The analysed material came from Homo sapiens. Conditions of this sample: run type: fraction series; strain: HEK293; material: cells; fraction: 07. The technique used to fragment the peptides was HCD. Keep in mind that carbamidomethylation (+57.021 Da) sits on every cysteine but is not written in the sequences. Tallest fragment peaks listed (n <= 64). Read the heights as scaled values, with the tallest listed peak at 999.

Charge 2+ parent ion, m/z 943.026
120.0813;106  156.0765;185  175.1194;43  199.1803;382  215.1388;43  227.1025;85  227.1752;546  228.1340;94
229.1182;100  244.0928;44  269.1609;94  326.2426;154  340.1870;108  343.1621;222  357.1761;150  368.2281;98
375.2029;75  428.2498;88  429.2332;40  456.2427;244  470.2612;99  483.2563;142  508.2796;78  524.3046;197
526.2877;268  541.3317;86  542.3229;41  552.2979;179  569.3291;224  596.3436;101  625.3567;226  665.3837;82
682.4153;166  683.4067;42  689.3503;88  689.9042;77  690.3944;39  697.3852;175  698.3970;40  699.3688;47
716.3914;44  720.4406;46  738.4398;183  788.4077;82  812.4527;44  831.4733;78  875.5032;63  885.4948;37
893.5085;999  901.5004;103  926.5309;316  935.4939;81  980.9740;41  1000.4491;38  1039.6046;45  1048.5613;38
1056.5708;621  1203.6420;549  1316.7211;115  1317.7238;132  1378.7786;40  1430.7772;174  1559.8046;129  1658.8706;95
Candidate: IIVENLFYPVTLDVLH
Match probability: 0.99
PTMs: none | Elemental formula: C91H141N19O24 | Backbone bonds with an ion: 13 of 15 | From protein: Polypyrimidine tract-binding protein 1 (PTBP1, P26599) | Species: Homo sapiens | Measured neutral mass: 1884.037 Da
Peaks accounted for: 120.08 -> Imm-F, 156.08 -> y(1), 199.18 -> a(2), 215.14 -> internal TL, 227.18 -> b(2), 228.13 -> internal NL, 229.12 -> internal VE, 244.09 -> internal EN, 269.16 -> y(2), 326.24 -> b(3), 343.16 -> internal VEN, 357.18 -> internal ENL, 368.23 -> y(3), 375.20 -> internal NLF, 429.23 -> internal VTLD, 456.24 -> internal IVEN, 483.26 -> y(4), 526.29 -> internal PVTLD, 541.33 -> a(5), 552.30 -> b(5)-NH3, 569.33 -> b(5), 596.34 -> y(5), 625.36 -> internal PVTLDV, 665.38 -> b(6)-NH3, 682.42 -> b(6), 697.39 -> y(6), 812.45 -> b(7)-NH3, 875.50 -> y(8)-H2O, 893.51 -> y(8), 1056.57 -> y(9), 1203.64 -> y(10), 1316.72 -> y(11), 1317.72 -> y(11) isotope, 1430.78 -> y(12), 1559.80 -> y(13), 1658.87 -> y(14)